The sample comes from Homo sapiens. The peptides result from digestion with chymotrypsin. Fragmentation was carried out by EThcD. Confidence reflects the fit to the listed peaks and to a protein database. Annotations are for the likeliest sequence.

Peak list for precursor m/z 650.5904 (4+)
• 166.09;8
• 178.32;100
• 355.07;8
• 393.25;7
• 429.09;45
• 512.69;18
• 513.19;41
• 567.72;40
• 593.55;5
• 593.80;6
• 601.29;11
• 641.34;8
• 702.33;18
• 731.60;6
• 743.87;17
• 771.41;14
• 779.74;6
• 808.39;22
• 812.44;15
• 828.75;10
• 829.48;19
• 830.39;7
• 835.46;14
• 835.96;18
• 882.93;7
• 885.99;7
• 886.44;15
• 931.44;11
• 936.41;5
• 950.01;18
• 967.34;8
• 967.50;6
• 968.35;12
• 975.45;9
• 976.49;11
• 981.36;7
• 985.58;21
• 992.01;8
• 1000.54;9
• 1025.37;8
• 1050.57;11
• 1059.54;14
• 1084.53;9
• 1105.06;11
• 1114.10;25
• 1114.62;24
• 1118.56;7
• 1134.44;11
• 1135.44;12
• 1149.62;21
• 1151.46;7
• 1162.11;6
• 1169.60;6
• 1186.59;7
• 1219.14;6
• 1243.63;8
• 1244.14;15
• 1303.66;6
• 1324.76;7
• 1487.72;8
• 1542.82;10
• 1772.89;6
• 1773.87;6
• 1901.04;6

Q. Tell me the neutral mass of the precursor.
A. A neutral mass of 2598.332 Da follows from (m/z − 1.00728) × 4.

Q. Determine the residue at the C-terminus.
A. That is tyrosine (Y).

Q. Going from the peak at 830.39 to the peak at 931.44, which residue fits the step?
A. Observed 101.05, residue mass 101.05, matched to threonine (T).

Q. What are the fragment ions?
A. c3 393.25, z5 601.29, z6 702.33, z13++ 743.87, c13++ 771.41, y20+++ 779.74, z14++ 808.39, c21+++ 812.44, z21+++ 828.75, c7 829.48, z7 830.39, c14++ 835.46, c14++ isotope 835.96, c15++ 885.99, z15++ 886.44, z8 931.44, c16++ 950.01, c8 985.58, c17++ 1000.54, z9 1059.54, c19++ 1114.10, c9 1114.62, c20++ 1149.62, c11 1324.76, z13+H 1487.72

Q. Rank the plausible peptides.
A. VYLEPLPRELPC(+57.02)GKTQTVQAHY (0.99)

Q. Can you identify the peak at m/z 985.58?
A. The ion c8 accounts for m/z 985.58: the first 8 residues (VYLEPLPR), charge 1+.

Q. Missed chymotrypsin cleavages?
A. missed=2; after Y2 and L3.